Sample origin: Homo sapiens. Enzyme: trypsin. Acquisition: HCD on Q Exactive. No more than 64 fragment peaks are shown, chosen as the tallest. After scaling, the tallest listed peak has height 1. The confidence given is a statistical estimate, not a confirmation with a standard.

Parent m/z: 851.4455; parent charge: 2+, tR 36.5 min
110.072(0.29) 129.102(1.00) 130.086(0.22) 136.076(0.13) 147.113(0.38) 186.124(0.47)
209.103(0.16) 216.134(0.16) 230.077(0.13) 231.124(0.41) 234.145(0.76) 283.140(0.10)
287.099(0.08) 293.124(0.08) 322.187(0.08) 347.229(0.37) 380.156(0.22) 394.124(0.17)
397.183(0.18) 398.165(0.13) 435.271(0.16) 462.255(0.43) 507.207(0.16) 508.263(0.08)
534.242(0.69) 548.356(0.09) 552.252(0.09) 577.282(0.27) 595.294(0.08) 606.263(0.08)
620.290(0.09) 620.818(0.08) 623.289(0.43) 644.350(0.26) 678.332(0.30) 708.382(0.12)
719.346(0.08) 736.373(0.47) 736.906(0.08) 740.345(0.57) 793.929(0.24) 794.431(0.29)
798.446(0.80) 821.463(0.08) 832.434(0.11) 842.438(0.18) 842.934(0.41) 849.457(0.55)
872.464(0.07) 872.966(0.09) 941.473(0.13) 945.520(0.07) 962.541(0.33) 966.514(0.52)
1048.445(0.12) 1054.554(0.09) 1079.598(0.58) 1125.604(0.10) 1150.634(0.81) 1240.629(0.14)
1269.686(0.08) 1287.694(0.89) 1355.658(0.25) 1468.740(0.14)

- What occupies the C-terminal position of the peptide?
  It is lysine (K).

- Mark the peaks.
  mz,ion
147.113,y1 +K
234.145,y2 +S
347.229,y3 +L
462.255,y4 +D
577.282,y5 +D
740.345,y6 +Y
966.514,y8 +II
1079.598,y9 +L
1150.634,y10 +A
1287.694,y11 +H
644.350,y11++
736.906,y13++ +GK
793.929,y14++ +N
230.077,b2 +DN
287.099,b3 +G
552.252,b5 +KH
623.289,b6 +A
736.373,b7 +L
849.457,b8 +I
962.541,b9 +I
1125.604,b10 +Y
1240.629,b11 +D
620.818,b11++
1355.658,b12 +D
678.332,b12++
1468.740,b13 +L
129.102,y1-H2O
130.086,y1-NH3
216.134,y2-H2O
1269.686,y11-H2O
397.183,b4-H2O
398.165,b4-NH3
534.242,b5-H2O
606.263,b6-NH3
719.346,b7-NH3
832.434,b8-NH3
945.520,b9-NH3
595.294,a6
708.382,a7
821.463,a8
842.438,precursor-H2O++
842.934,precursor-NH3++
186.124,int. GK
209.103,int. HA
322.187,int. HAL
394.124,int. YDD
435.271,int. HALI
507.207,int. IYDD
110.072,imm H
136.076,imm Y
794.431,y14++ 13C

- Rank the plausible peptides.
  DNGKHALIIYDDLSK
Est. probability: 99%

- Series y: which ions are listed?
  y1, y2, y3, y4, y5, y6, y8, y9, y10, y11, y13 and y14.

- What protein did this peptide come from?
  ATP synthase F(1) complex subunit alpha, mitochondrial (ATP5F1A, P25705), residues 302 to 316.

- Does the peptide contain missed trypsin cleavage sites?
  1, on the C-terminal side of K4.